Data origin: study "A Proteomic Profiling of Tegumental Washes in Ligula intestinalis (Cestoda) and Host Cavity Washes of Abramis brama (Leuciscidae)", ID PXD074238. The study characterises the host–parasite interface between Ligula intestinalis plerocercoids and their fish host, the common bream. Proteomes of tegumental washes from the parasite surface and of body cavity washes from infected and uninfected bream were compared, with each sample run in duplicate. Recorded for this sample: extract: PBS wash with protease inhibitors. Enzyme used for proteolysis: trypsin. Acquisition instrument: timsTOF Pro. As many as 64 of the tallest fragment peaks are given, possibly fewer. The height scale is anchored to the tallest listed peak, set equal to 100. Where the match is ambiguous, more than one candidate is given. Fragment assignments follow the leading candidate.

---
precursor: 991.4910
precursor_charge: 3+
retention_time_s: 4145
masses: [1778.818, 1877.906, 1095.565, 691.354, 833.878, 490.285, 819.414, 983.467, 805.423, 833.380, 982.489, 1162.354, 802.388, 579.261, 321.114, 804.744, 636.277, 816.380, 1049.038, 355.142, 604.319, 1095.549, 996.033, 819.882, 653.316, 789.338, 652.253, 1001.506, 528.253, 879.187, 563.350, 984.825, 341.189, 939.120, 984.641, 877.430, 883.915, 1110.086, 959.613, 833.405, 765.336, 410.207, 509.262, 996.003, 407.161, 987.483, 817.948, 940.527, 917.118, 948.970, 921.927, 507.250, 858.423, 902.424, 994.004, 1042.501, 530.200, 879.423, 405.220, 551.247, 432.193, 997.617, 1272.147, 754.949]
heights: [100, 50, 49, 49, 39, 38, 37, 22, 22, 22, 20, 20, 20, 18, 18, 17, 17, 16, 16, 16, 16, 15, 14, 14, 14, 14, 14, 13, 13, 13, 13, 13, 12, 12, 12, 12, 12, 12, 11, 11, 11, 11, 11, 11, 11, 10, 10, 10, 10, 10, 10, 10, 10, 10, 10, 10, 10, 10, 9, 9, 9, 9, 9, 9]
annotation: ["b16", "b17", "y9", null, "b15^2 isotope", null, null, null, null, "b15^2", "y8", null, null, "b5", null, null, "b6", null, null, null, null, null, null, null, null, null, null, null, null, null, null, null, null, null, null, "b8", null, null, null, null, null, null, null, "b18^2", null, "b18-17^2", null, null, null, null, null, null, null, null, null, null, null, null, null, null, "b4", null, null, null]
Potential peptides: {"ATC[+57.0215]VFGQLPKFEDGDLVLFQSNAM[+15.9949]LR": 0.85}
Mods: carbamidomethylation on C3 and oxidation on M24 | Calculated monoisotopic mass: 2971.4572 Da | Error: -2.0 ppm | Explained intensity: 32%